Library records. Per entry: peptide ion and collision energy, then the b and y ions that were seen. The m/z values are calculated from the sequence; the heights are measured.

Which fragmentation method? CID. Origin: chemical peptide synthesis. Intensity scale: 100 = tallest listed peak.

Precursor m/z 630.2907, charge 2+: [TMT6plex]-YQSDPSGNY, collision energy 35
[182.081, 2%] y1
[296.124, 7%] y2
[353.146, 4%] y3
[393.234, 3%] b1
[440.178, 4%] y4
[521.292, 18%] b2
[537.230, 45%] y5
[608.324, 27%] b3
[652.257, 6%] y6
[723.351, 100%] b4
[739.289, 5%] y7
[820.404, 4%] b5
[867.348, 3%] y8
[907.436, 17%] b6
[964.457, 17%] b7
[1078.500, 13%] b8

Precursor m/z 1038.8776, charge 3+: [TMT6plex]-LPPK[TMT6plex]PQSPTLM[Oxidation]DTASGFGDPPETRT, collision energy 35
[343.254, 5%] b1
[377.214, 4%] y3
[447.812, 1%] b4²⁺
[506.257, 1%] y4
[560.368, 1%] b6²⁺
[582.270, 2%] y11²⁺
[603.884, 2%] b7²⁺
[700.362, 100%] y6
[702.934, 2%] b9²⁺
[759.476, 2%] b10²⁺
[832.994, 2%] b11²⁺
[855.886, 2%] y16²⁺
[872.411, 2%] y8
[890.508, 8%] b12²⁺
[894.618, 6%] b4
[906.409, 1%] y17²⁺
[941.031, 3%] b13²⁺
[954.936, 2%] y18²⁺
[976.550, 6%] b14²⁺
[991.670, 1%] b5
[998.452, 4%] y19²⁺
[1019.479, 4%] y9
[1048.577, 1%] b16²⁺
[1076.501, 2%] y10
[1111.008, 2%] y21²⁺
[1119.729, 2%] b6
[1122.111, 5%] b17²⁺
[1150.622, 2%] b18²⁺
[1163.533, 2%] y11
[1206.761, 3%] b7
[1208.135, 100%] b19²⁺
[1234.570, 2%] y12
[1335.618, 4%] y13
[1338.163, 1%] y23²⁺
[1369.709, 2%] b22²⁺
[1386.689, 22%] y24²⁺
[1450.645, 1%] y14
[1517.946, 1%] b10

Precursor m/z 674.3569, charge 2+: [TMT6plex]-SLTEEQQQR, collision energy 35
[317.202, 25%] b1
[430.286, 25%] b2
[531.334, 25%] b3
[559.295, 100%] y4
[688.337, 50%] y5
[789.419, 100%] b5
[917.478, 50%] b6
[918.428, 75%] y7
[1031.512, 50%] y8
[1045.536, 25%] b7
[1173.595, 50%] b8

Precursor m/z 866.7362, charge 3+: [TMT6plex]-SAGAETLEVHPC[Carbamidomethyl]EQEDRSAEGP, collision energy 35
[366.170, 2%] y7²⁺
[388.239, 2%] b2
[445.261, 2%] b3
[460.204, 2%] y5
[494.720, 5%] y9²⁺
[516.298, 6%] b4
[559.241, 2%] y10²⁺
[612.825, 46%] b10²⁺
[616.305, 21%] y6
[645.341, 13%] b5
[661.351, 5%] b11²⁺
[687.783, 27%] y12²⁺
[731.332, 15%] y7
[741.366, 9%] b12²⁺
[746.388, 25%] b6
[756.313, 29%] y13²⁺
[805.847, 56%] y14²⁺
[859.472, 5%] b7
[860.374, 7%] y8
[926.910, 7%] y16²⁺
[934.438, 12%] b15²⁺
[977.434, 5%] y17²⁺
[988.515, 73%] b8
[991.952, 27%] b16²⁺
[1041.955, 2%] y18²⁺
[1070.002, 5%] b17²⁺
[1077.474, 2%] y19²⁺
[1087.583, 60%] b9
[1105.985, 7%] y20²⁺
[1113.518, 3%] b18²⁺
[1117.476, 4%] y10
[1141.503, 5%] y21²⁺
[1149.037, 4%] b19²⁺
[1213.558, 5%] b20²⁺
[1224.642, 20%] b10
[1242.069, 4%] b21²⁺
[1277.506, 12%] y11
[1374.559, 100%] y12
[1511.618, 11%] y13
[1610.768, 1%] b13

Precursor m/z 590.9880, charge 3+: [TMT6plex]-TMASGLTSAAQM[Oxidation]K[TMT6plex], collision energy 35
[262.159, 3%] y2²⁺
[326.189, 21%] y3²⁺
[331.218, 2%] b1
[361.707, 30%] y4²⁺
[376.276, 100%] y1
[397.226, 11%] y5²⁺
[440.742, 23%] y6²⁺
[462.258, 7%] b2
[491.265, 15%] y7²⁺
[523.311, 79%] y2
[533.295, 23%] b3
[547.807, 7%] y8²⁺
[576.318, 36%] y9²⁺
[620.328, 7%] b4
[651.370, 67%] y3
[655.353, 5%] y11²⁺
[677.349, 20%] b5
[720.873, 3%] y12²⁺
[722.407, 46%] y4
[790.433, 23%] b6
[793.444, 11%] y5
[880.476, 8%] y6
[891.481, 13%] b7
[978.513, 5%] b8
[981.524, 3%] y7
[1049.550, 11%] b9
[1120.587, 7%] b10

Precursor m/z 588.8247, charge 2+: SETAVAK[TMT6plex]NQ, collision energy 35
[217.082, 4%] b2
[261.119, 24%] y2
[318.130, 6%] b3
[345.211, 2%] y4²⁺
[389.167, 13%] b4
[394.745, 6%] y5²⁺
[430.264, 7%] y6²⁺
[458.769, 16%] b7²⁺
[480.787, 30%] y7²⁺
[488.235, 36%] b5
[515.790, 16%] b8²⁺
[545.309, 6%] y8²⁺
[559.272, 22%] b6
[618.377, 47%] y3
[689.414, 100%] y4
[788.483, 24%] y5
[859.520, 6%] y6
[916.530, 63%] b7
[960.568, 3%] y7
[1030.573, 14%] b8

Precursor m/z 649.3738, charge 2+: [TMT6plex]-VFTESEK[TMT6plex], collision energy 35
[329.239, 48%] b1
[376.276, 38%] y1
[411.724, 2%] y5²⁺
[476.307, 31%] b2
[485.258, 1%] y6²⁺
[505.318, 12%] y2
[577.355, 19%] b3
[592.350, 57%] y3
[706.397, 36%] b4
[721.393, 24%] y4
[793.429, 11%] b5
[822.441, 49%] y5
[922.472, 29%] b6
[969.509, 100%] y6

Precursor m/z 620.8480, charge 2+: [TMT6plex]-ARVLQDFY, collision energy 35
[329.150, 2%] y2
[335.234, 1%] b4²⁺
[399.263, 4%] b5²⁺
[456.777, 100%] b6²⁺
[457.308, 69%] b2
[530.311, 16%] b7²⁺
[556.377, 3%] b3
[669.461, 2%] b4
[797.519, 3%] b5
[912.546, 3%] b6
[1059.615, 2%] b7

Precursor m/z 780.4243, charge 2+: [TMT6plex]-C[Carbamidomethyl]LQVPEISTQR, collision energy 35
[303.178, 1%] y2
[390.201, 26%] b1
[404.225, 2%] y3
[491.257, 6%] y4
[503.285, 16%] b2
[604.341, 40%] y5
[631.344, 80%] b3
[730.412, 91%] b4
[733.384, 2%] y6
[827.465, 1%] b5
[830.437, 100%] y7
[929.505, 31%] y8
[956.507, 36%] b6
[1057.564, 24%] y9
[1069.591, 16%] b7
[1156.623, 6%] b8
[1170.648, 26%] y10
[1257.671, 2%] b9
[1385.730, 5%] b10